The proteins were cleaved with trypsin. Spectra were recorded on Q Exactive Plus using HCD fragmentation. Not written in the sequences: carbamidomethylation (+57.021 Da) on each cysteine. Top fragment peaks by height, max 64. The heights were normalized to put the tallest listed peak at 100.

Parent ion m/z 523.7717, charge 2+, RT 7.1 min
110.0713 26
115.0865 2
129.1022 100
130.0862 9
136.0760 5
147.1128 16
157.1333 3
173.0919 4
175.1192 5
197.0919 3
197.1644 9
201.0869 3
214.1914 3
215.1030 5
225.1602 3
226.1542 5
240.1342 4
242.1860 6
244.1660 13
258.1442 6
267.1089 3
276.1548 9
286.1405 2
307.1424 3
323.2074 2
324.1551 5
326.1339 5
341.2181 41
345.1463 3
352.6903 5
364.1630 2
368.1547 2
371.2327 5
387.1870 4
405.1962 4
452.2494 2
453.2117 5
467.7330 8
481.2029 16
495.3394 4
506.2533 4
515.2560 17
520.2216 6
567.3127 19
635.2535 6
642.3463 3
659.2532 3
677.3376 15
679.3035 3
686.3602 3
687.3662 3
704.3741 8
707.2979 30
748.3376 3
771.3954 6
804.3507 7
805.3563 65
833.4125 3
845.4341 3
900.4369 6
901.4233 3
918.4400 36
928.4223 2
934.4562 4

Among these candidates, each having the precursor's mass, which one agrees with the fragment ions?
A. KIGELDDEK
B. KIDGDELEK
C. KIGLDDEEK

KIGLDDEEK, candidate C. Matched b and y ions per candidate: 8 for A, 7 for B and 12 for C.

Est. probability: 99%
Assigned peaks:
* 129.10 = y1-H2O
* 130.09 = y1-NH3
* 147.11 = y1
* 214.19 = a2
* 225.16 = b2-NH3
* 242.19 = b2
* 258.14 = y2-H2O
* 276.15 = y2
* 286.14 = int. GLD
* 387.19 = y3-H2O
* 405.20 = y3
* 515.26 = precursor-NH3^2
* 520.22 = y4
* 635.25 = y5
* 642.35 = b6
* 748.34 = y6
* 771.40 = b7
* 805.36 = y7
* 900.44 = b8
* 901.42 = y8-NH3
* 918.44 = y8